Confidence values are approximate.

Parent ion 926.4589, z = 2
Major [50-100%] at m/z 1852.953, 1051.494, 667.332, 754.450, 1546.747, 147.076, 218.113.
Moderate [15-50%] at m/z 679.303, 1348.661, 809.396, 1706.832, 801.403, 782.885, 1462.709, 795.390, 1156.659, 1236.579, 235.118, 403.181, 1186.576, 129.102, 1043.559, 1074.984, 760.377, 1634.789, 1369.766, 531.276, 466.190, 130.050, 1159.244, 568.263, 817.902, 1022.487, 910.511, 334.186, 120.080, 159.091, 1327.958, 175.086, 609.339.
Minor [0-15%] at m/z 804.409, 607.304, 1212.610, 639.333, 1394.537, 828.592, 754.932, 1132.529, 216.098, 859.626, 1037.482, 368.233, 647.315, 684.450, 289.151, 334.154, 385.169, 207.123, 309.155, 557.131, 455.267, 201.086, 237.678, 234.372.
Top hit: FWPHVPTDAPSLNTAAQ
Chance of being right: 0.99
PTMs: none
Molecular formula: C85H122N22O25
Monoisotopic mass: 1850.8951 Da
Explained intensity: 37%
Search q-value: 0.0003
Observed mass: 1850.903 Da
Order not fixed by the main ion series: F1-W2, P3-H4, P6-A9, P10-L12
Assigned peaks: y1+ (147.076) | y2+ (218.113) | y3+ (289.151) | y8+ (801.403) | b2+ (334.154) | b4+ (568.263) | b5+ (667.332) | b9+ (1051.494) | b12+ (1348.661) | b13+ (1462.709) | b15+ (1634.789) | b15++ (817.902) | y1-NH3+ (130.050) | y2-NH3+ (201.086) | a5+ (639.333) | int(PHV) (334.186) | int(PTDA) (385.169) | int(PHVPTD) (647.315) | imm. F (120.080) | imm. W (159.091)
Probable second peptide in the scan: EPGAENVLTLQGLKPDTA [z=2] - y4+ (403.181) | y5+ (531.276) | y11+ (1156.659) | y13+ (1369.766)

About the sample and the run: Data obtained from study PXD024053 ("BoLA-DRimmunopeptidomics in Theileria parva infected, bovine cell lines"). The specimen is from Bos taurus. Proteolytic digestion was not part of the sample preparation.